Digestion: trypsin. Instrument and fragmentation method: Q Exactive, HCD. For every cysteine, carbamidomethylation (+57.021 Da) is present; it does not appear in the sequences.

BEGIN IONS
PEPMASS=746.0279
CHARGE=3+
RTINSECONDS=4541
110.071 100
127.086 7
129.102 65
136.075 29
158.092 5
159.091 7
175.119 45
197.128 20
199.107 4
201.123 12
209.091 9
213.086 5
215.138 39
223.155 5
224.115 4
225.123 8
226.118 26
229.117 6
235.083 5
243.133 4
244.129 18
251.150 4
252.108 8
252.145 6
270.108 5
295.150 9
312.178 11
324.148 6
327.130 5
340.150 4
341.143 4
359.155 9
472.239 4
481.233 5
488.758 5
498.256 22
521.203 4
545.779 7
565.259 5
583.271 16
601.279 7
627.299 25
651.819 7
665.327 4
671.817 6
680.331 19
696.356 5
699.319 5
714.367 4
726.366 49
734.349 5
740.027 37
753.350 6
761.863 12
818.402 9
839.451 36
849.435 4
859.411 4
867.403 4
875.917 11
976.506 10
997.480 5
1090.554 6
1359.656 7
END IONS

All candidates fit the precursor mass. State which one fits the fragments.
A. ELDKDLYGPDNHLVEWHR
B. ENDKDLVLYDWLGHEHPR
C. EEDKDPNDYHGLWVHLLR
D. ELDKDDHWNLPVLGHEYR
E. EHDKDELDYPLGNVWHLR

Option A.

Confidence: 99%
Peak annotations:
- 110.071: Imm-H
- 136.075: Imm-Y
- 158.092: y1-17
- 159.091: Imm-W
- 175.119: y1
- 201.123: int. LD-28
- 213.086: int. PD
- 215.138: a2
- 223.155: int. HL-28
- 224.115: int. NH-28
- 225.123: b2-18
- 229.117: int. LD
- 243.133: b2
- 244.129: int. DK
- 251.150: int. HL
- 252.108: int. NH
- 270.108: int. GPD
- 295.150: y2-17
- 312.178: y2
- 327.130: int. PDN
- 340.150: b3-18
- 359.155: int. DKD
- 472.239: int. LDKD
- 481.233: y3-17
- 488.758: y7(2+)
- 498.256: y3
- 545.779: y8(2+)
- 565.259: b10-17(2+)
- 583.271: b5-18
- 601.279: b5
- 627.299: y4
- 651.819: y10(2+)
- 671.817: y11-17(2+)
- 680.331: y11(2+)
- 696.356: b6-18
- 699.319: b12(2+)
- 714.367: b6
- 726.366: y5
- 740.027: parent-18(3+)
- 753.350: y12-17(2+)
- 761.863: y12(2+)
- 818.402: y13(2+)
- 839.451: y6
- 859.411: b7-18
- 867.403: y14-17(2+)
- 875.917: y14(2+)
- 976.506: y7
- 997.480: y16(2+)
- 1090.554: y8
- 1359.656: y11